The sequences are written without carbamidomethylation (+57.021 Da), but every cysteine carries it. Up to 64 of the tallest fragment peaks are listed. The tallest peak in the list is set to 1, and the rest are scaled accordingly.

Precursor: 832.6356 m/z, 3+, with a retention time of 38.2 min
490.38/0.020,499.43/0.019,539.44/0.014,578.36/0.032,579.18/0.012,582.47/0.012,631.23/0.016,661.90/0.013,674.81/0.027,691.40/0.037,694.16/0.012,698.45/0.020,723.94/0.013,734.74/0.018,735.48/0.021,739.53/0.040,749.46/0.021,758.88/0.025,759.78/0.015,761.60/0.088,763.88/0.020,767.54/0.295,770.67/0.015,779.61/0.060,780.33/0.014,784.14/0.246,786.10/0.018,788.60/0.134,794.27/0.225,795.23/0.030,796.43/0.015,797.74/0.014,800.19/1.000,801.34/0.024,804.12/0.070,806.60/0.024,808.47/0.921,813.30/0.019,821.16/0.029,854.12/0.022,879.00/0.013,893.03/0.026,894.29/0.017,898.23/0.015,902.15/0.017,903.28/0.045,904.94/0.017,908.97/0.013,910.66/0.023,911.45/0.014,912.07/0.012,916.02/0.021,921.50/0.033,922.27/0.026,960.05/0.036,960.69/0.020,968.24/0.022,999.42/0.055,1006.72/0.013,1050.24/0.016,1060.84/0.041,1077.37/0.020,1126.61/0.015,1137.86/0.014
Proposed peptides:
* KRVDS[Phospho]ES[Phospho]DS[Phospho]DSEDDINSVMK: 65%
* KRVDS[Phospho]ES[Phospho]DSDS[Phospho]EDDINSVMK: 15%
* KRVDS[Phospho]ESDS[Phospho]DS[Phospho]EDDINSVMK: 10%
* KRVDSES[Phospho]DS[Phospho]DS[Phospho]EDDINSVMK: 5%
The peaks do not settle the modification site.
From protein: Nipped-B-like protein (Nipbl, Q6KCD5) | Position in protein: 2499-2518 | Taxon: Mus musculus | Precursor neutral mass: 2494.885 Da
Peaks accounted for for the leading candidate:
ion	m/z
y5	578.36
y6	691.40
y7	806.60
y8	921.50
y15^2+	916.02
y16^2+	999.42
b12^2+	788.60
b14^2+	903.28
b15^2+	960.05
y13-H2O^2+	758.88
b8-H3PO4^2+	490.38
b11-H3PO4^2+	674.81
b12-H3PO4^2+	739.53
y13^2+ or a6	767.54
b19^3+ or y19-H2O^3+	784.14
parent-H3PO4^3+	800.19
y5 iso1	579.18

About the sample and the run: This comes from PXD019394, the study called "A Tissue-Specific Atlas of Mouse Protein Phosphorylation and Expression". Sample organism: Mus musculus. Experimental condition: run type: fraction series; material: testis; extract: phosphopeptides, SCX-IMAC enrichment; fraction: 12. Protease used: trypsin. Instrument and fragmentation method: LTQ Orbitrap, CID. Fragment masses are of low resolution, good to about 0.5 m/z.